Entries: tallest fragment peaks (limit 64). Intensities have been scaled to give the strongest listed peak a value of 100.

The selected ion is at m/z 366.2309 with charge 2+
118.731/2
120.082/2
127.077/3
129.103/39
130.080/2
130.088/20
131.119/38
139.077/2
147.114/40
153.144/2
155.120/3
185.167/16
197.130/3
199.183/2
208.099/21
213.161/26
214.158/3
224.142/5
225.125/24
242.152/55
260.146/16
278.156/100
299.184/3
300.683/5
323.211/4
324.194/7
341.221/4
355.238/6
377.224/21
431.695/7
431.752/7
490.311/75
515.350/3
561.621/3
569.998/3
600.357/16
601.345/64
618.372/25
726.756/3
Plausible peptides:
#1 LQLVMK [0.50]
#2 IQLVMK [0.50]
These differ only by I and L, which have the same mass.
Neutral mass: 730.447 Da
Identified fragments (best match): y1-H2O (129.103) | y1-NH3 (130.088) | y1 (147.114) | LV-CO internal (185.167) | LV internal (213.161) | a2 (214.158) | b2-H2O (224.142) | b2-NH3 (225.125) | b2 (242.152) | y2-H2O (260.146) | y2 (278.156) | QLV internal (341.221) | b3 (355.238) | y3 (377.224) | y4 (490.311) | y5-NH3 (601.345) | y5 (618.372)

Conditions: Sample origin: Homo sapiens. Protein digestion was performed with trypsin. Which fragmentation method? HCD.